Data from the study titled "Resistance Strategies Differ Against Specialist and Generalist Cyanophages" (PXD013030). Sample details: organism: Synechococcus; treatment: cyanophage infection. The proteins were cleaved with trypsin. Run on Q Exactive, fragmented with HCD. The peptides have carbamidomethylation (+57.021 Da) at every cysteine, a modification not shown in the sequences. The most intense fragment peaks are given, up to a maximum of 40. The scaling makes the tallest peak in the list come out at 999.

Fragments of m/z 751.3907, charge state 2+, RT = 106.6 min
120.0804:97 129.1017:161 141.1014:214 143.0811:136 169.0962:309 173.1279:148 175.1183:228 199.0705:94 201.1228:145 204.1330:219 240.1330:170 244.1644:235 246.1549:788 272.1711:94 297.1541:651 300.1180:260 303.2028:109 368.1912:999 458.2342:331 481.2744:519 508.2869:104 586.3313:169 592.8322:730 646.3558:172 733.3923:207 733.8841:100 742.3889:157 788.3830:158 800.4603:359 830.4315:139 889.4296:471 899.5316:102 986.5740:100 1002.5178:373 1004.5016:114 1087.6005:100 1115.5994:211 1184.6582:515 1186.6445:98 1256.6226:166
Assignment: (ac)-SSTPTSVTLKPDAR 0.90
Modified residues: acetylation on the N-terminus
Calculated monoisotopic mass: 1500.7784 Da
Precursor mass error: -7.7 ppm
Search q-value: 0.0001
Neutral mass: 1500.767 Da
Order not shown by the fragments: S1-T3, T5-S6, T8-L9, P11-D12
Peak labels:
120.0804 97 ?
129.1017 161 ?
141.1014 214 ?
143.0811 136 ?
169.0962 309 ?
173.1279 148 ?
175.1183 228 y1
199.0705 94 b2-H2O
201.1228 145 ?
204.1330 219 ?
240.1330 170 ?
244.1644 235 ?
246.1549 788 y2
272.1711 94 ?
297.1541 651 ?
300.1180 260 b3-H2O
303.2028 109 ?
368.1912 999 ?
458.2342 331 y4
481.2744 519 ?
508.2869 104 ?
586.3313 169 y5
592.8322 730 y11^2+
646.3558 172 ?
733.3923 207 ?
733.8841 100 ?
742.3889 157 prec-H2O^2+
788.3830 158 ?
800.4603 359 y7
830.4315 139 ?
889.4296 471 ?
899.5316 102 y8
986.5740 100 ?
1002.5178 373 ?
1004.5016 114 ?
1087.6005 100 y10
1115.5994 211 ?
1184.6582 515 y11
1186.6445 98 ?
1256.6226 166 b12